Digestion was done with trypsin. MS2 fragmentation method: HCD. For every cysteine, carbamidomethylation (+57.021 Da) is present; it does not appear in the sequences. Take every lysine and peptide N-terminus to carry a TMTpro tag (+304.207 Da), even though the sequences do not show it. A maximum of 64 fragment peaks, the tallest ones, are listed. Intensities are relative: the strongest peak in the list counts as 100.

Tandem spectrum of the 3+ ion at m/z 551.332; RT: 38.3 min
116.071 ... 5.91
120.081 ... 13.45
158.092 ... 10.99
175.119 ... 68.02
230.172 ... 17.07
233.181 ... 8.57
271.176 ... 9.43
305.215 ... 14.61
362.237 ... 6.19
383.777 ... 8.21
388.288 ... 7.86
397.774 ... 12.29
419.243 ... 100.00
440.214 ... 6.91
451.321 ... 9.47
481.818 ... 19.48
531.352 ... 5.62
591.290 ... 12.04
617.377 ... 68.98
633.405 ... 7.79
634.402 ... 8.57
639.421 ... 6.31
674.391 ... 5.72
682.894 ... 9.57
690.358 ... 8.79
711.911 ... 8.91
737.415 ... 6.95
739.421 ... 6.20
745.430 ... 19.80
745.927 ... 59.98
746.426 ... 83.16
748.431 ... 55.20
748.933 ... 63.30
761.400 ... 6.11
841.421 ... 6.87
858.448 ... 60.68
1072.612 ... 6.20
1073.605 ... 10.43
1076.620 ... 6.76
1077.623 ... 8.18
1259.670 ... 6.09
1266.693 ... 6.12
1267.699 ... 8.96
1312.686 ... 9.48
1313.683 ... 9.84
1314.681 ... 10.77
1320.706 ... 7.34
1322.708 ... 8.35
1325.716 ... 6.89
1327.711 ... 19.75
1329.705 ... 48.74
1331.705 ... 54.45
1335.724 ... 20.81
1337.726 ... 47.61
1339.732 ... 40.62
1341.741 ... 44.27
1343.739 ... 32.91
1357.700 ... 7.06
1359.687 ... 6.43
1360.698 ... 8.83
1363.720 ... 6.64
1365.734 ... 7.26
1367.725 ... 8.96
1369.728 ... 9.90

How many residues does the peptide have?
Residues: 10.

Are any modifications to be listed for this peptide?
No, none.

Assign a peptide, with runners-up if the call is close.
GKPAVGDMLR, 0.99

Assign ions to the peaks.
175.12 y(1)+ +R, 419.24 y(3)+ +ML, 591.29 y(5)+ +GD, 690.36 y(6)+ +V, 761.40 y(7)+ +A, 858.45 y(8)+ +P, 362.24 b(1)+ +G, 397.77 b(2)++ +K, 481.82 b(4)++ +PA, 531.35 b(5)++ +V, 617.38 b(7)++ +GD, 682.89 b(8)++ +M, 158.09 y(1)-NH3+, 271.18 y(2)-NH3+, 841.42 y(8)-NH3+, 674.39 b(8)-NH3++, 440.21 int PAVGD, 305.22 cleaved tag

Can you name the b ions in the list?
b1, b2, b4, b5, b7 and b8.